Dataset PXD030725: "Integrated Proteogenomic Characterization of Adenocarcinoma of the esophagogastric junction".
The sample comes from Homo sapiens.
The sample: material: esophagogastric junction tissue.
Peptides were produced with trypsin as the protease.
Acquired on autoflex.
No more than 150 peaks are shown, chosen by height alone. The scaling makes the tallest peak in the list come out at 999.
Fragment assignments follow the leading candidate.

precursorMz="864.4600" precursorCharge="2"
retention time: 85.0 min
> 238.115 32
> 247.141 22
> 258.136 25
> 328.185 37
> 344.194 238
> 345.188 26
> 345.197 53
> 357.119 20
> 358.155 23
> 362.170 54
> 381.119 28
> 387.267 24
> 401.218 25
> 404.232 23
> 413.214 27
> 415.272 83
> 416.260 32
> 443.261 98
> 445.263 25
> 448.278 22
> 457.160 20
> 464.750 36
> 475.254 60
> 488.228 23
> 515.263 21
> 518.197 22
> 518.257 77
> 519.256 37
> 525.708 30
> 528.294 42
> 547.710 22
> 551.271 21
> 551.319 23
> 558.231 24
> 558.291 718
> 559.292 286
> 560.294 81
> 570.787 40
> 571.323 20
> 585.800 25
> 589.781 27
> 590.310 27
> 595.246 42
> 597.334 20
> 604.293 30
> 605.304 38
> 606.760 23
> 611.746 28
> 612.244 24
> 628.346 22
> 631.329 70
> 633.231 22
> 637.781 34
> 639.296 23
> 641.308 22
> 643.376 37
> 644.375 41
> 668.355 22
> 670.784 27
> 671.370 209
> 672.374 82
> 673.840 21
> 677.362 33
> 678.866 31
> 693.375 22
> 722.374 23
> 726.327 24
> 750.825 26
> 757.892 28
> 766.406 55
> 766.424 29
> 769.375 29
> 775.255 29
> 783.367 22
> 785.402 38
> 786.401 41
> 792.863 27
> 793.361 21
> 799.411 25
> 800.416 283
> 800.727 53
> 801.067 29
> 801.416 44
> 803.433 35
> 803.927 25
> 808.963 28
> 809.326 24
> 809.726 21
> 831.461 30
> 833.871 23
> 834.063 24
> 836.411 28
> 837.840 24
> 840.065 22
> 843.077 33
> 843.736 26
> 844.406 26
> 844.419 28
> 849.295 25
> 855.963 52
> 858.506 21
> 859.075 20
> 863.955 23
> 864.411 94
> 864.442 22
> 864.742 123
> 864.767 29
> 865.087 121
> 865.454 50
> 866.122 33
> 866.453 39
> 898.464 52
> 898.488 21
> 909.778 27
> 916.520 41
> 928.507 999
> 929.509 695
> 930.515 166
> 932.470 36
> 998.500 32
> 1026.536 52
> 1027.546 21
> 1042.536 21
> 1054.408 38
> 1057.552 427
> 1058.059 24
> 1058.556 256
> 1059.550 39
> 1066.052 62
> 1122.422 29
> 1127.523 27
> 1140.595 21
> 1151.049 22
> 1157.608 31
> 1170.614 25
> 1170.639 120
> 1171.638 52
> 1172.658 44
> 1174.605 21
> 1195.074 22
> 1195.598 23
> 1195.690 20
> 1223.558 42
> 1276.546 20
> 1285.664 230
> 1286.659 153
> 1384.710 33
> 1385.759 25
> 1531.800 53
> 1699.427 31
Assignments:
VDL internal 328.185
b3 344.194
b3 isotope 345.197
FVD internal 362.170
a4 415.272
b4 443.261
y8^2+ 464.750
FVDL internal 475.254
y4 518.257
y4 isotope 519.256
b5 558.291
b5 isotope 559.292
b5 2nd isotope 560.294
y5 631.329
a6 643.376
b6 671.370
b6 isotope 672.374
y13-17^2+ 757.892
y13^2+ 766.406
b7 800.416
b7 isotope 801.416
y7 831.461
p-17^2+ 855.963
y8 928.507
y8 isotope 929.509
y8 2nd isotope 930.515
b9 998.500
y9 1057.552
y9 isotope 1058.556
y9 2nd isotope 1059.550
y10 1170.639
y10 isotope 1171.638
y11 1285.664
y11 isotope 1286.659
y12 1384.710
y13 1531.800
First choice: [Delta:H(2)C(2)]-AVFVDLEPTVIDEVR
Confidence: 90%
Next best: nothing close
Mass error: -5.0 ppm; Intensity explained: 63%; Bonds covered: 10 of 14; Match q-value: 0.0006; Residues whose order the peaks leave open: A1-V2, D12-R15